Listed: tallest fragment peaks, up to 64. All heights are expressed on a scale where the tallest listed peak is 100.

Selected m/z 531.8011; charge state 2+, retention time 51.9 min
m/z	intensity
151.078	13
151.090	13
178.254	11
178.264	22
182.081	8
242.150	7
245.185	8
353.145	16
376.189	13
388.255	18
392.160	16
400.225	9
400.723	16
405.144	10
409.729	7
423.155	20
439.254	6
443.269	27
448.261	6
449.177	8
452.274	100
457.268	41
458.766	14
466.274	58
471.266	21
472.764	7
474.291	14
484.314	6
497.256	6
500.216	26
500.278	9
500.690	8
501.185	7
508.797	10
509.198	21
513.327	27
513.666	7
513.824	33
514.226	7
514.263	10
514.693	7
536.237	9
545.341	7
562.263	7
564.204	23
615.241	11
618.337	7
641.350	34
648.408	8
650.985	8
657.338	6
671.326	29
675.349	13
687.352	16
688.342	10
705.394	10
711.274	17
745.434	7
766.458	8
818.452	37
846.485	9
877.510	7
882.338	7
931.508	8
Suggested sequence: NATQFIKQL (prob. 90%)
Mods: none
Chemical formula: C48H79N13O14
Theoretical neutral mass: 1061.5869 Da
Explained intensity: 15%
Bond coverage: 5 of 8
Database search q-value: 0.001
From protein: Sec1 family domain-containing protein 1 (SCFD1, Q8WVM8)
Protein positions: 628-636
Residues whose order the peaks leave open: N1-A2, T3-Q4, K7-Q8
Fragment assignments: 242.150 y2-H2O | 388.255 y3 | 439.254 y7++ | 466.274 y8-NH3++ | 484.314 y4-NH3 | 562.263 b5 | 648.408 y5 | 657.338 b6-H2O | 675.349 b6 | 877.510 y7 | 931.508 b8
Probably co-isolated: GNYNDFGNY [z=2] - 182.081 y1 | 353.145 y3 | 449.177 b4 | 500.216 y4 | 564.204 b5 | 615.241 y5 | 711.274 b6 | 882.338 b8

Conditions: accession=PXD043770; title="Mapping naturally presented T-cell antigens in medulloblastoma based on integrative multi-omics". Taxon: Homo sapiens. Recorded for this sample: material: brain tumor tissue; clinical group: medulloblastoma; extract: HLA class I immunoprecipitation (W6/32). These are peptides measured without any protease digest. Mass spectrometer Orbitrap Fusion Lumos, fragmentation CID.